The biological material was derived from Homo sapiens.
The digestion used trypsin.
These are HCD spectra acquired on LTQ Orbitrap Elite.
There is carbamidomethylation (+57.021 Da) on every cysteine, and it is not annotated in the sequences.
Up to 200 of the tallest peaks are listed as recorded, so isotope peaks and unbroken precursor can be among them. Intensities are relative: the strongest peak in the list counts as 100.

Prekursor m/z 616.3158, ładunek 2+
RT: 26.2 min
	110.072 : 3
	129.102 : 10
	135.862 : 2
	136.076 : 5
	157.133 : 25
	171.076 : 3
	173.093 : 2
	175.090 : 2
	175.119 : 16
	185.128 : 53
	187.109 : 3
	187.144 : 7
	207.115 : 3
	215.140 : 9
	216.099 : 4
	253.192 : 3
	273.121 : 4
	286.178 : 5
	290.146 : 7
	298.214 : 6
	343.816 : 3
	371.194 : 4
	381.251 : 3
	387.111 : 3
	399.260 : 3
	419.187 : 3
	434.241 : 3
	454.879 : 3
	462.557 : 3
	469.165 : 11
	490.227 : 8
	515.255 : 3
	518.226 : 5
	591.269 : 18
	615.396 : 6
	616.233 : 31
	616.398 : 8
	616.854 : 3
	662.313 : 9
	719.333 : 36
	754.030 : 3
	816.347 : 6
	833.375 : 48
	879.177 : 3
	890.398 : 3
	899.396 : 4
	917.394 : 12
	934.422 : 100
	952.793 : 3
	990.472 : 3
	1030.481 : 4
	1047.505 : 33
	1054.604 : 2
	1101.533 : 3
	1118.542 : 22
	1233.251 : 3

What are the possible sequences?
IAITNGATAEDR
P(correct): 0.99

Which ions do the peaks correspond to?
175.119 = y1 +R, 290.146 = y2 +D, 419.187 = y3 +E, 490.227 = y4 +A, 591.269 = y5 +T, 662.313 = y6 +A, 719.333 = y7 +G, 833.375 = y8 +N, 934.422 = y9 +T, 1047.505 = y10 +I, 1118.542 = y11 +A, 185.128 = b2 +IA, 298.214 = b3 +I, 399.260 = b4 +T, 273.121 = y2-NH3, 816.347 = y8-NH3, 917.394 = y9-NH3, 1030.481 = y10-NH3, 515.255 = y10-H2O++, 381.251 = b4-H2O, 157.133 = a2, 173.093 = internal AT, 187.144 = internal IT-CO, 215.140 = internal IT, 216.099 = internal TN, 286.178 = internal AIT

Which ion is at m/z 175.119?
m/z 175.119 is labelled y1, which refers to the last residue (R), charge 1+.